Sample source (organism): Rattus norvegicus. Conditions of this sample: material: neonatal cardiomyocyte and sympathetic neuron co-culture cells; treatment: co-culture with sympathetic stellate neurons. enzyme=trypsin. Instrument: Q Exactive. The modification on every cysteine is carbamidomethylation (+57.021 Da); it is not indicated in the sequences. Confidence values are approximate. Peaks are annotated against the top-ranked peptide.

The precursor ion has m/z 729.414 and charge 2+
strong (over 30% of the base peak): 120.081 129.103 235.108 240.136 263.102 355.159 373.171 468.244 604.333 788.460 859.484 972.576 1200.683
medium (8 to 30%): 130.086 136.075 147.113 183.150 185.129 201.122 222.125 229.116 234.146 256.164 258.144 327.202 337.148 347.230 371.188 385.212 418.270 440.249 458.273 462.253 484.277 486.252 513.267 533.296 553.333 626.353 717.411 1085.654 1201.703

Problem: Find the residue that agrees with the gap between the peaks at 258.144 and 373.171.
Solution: The gap amounts to 115.027; the matching residue is aspartate (D) at residue mass 115.027.

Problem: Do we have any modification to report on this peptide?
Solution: Nope.

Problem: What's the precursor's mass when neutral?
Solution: 1456.813 Da; that is (m/z − 1.00728) times 2.

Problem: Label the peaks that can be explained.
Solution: 129.103: y1-H2O, 130.086: y1-NH3, 147.113: y1, 185.129: int. LA, 201.122: int. LS, 229.116: int. DI, 234.146: y2, 240.136: b2-H2O, 256.164: int. LAA, 258.144: b2, 327.202: int. AAIA, 347.230: y3, 355.159: b3-H2O, 373.171: b3, 462.253: y4, 468.244: b4-H2O, 486.252: b4, 533.296: y5, 604.333: y6, 717.411: y7, 788.460: y8, 859.484: y9, 972.576: y10, 1085.654: y11, 1200.683: y12

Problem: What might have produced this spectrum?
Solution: EKDILAAIAADLSK
Estimated confidence: confident

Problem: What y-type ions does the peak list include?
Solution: y1, y2, y3, y4, y5, y6, y7, y8, y9, y10, y11 and y12.

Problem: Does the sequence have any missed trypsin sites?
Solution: No cut occurred after K2, so the count is 1.